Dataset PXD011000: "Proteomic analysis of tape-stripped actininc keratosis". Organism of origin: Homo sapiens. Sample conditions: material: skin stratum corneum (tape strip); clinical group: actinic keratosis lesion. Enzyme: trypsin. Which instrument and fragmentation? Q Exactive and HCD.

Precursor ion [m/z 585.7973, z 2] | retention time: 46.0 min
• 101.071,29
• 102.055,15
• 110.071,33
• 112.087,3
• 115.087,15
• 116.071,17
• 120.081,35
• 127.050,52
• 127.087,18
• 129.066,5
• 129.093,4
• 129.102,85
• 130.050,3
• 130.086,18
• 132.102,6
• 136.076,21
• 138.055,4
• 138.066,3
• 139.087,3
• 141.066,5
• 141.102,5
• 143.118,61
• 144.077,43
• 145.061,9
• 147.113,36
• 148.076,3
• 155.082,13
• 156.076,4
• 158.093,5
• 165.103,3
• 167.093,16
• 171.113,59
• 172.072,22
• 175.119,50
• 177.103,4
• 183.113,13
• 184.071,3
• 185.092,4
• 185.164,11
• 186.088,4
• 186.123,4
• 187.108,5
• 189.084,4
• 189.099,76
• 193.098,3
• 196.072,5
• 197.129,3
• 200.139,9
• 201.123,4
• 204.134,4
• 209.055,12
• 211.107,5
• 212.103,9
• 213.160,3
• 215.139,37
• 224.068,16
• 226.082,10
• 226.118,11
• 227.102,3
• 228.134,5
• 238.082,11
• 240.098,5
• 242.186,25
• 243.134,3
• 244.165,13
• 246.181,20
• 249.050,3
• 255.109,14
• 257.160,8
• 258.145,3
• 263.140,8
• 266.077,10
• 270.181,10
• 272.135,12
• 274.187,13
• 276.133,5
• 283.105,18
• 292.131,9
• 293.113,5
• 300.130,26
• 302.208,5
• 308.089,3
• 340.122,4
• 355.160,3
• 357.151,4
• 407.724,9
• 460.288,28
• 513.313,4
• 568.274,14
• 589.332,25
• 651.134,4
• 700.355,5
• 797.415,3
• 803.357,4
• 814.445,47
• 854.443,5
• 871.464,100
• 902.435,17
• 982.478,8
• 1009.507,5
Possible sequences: {"[Carbamidomethyl]-NQGPQESVVR": "good"}
Theoretical neutral mass: 1169.5789 Da | Error: +1.0 ppm | Matched intensity: 32% | From protein: Periplakin (PPL, O60437) | Location: 925-934 | Taxon: Homo sapiens
Peak labels: 871.464 -> y8, 175.119 -> y1, 814.445 -> y7, 144.077 -> a1, 101.071 -> Q immonium, 460.288 -> y4, 300.130 -> b2, 589.332 -> y5, 172.072 -> b1, 283.105 -> b2-NH3, 102.055 -> E immonium, 274.187 -> y2, 272.135 -> a2, 407.724 -> y7(2+), 257.160 -> y2-NH3, 158.093 -> y1-NH3, 700.355 -> y6-NH3, 854.443 -> y8-NH3, 340.122 -> b3-NH3, 357.151 -> b3, 797.415 -> y7-NH3, 355.160 -> internal-PQE, 112.087 -> R-NH3 immonium